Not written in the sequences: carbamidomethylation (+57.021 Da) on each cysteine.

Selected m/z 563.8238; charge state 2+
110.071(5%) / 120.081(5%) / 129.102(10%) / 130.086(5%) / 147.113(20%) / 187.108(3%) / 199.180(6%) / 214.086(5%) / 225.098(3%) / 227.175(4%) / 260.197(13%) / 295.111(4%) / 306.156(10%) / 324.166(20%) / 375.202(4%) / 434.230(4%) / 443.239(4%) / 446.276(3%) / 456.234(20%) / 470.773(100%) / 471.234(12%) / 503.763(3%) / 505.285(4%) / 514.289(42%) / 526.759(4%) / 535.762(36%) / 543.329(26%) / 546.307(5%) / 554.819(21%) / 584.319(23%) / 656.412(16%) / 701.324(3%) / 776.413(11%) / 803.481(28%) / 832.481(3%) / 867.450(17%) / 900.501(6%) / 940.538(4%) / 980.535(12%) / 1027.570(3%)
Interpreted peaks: 147.113: y1+ +K; 260.197: y2+ +I; 446.276: y3+ +W; 543.329: y4+ +P; 656.412: y5+ +L; 803.481: y6+ +F; 940.538: y7+ +H; 470.773: y7++; 1027.570: y8+ +S; 514.289: y8++; 187.108: b2+ +VS; 324.166: b3+ +H; 471.234: b4+ +F; 584.319: b5+ +L; 867.450: b7+ +PW; 434.230: b7++; 980.535: b8+ +I; 129.102: y1-H2O+; 130.086: y1-NH3+; 505.285: y8-H2O++; 306.156: b3-H2O+; 443.239: a4+; 554.819: precursor-H2O++; 225.098: int SH; 110.071: imm. H; 120.081: imm. F
ID: VSHFLPWIK (99%)
Modified residues: none
Precursor mass error: -0.4 ppm
Intensity explained: 78%
Backbone bonds with an ion: 8 of 8
Residues the ladder does not order: none

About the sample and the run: Experimental condition: run type: standard. MS2 fragmentation method: HCD. Source: synthetic peptides.